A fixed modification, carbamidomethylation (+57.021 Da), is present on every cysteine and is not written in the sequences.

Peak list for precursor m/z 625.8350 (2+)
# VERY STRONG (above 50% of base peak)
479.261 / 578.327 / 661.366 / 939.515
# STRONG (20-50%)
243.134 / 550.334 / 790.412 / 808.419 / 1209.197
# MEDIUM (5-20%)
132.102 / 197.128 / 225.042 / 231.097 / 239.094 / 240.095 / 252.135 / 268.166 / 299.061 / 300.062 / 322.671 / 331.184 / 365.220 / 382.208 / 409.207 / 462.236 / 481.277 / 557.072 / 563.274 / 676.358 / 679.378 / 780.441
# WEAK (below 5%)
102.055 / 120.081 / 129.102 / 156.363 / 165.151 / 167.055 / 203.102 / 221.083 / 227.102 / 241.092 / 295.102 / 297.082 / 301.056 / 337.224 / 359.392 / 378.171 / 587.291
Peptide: (pyro)-QSLPPGLNVTEL (confident, 99%)
Mods: cyclisation to pyroglutamate on the N-terminus
Elemental formula: C56H91N13O19
Theoretical neutral mass: 1249.6554 Da
Share of listed intensity explained: 51%
Neutral mass: 1249.655 Da
Peak identities:
132.102	y1
939.515	y9
409.207	b4
563.274	b6
676.358	b7
790.412	b8
243.134	y2-H2O
252.135	internal-PPG
268.166	internal-PGL
365.220	internal-LPPG
382.208	internal-PGLN
479.261	internal-PPGLN
481.277	internal-PGLNV
578.327	internal-PPGLNV
102.055	imm E

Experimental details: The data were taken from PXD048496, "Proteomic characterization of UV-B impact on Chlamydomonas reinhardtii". Biological source: Chlamydomonas reinhardtii. Sample conditions: material: cells, membrane-enriched pellet; treatment: control (UV-B blocked); time: 16 h; medium: High Salt Medium. The digesting enzyme was trypsin. Recorded on Q Exactive HF.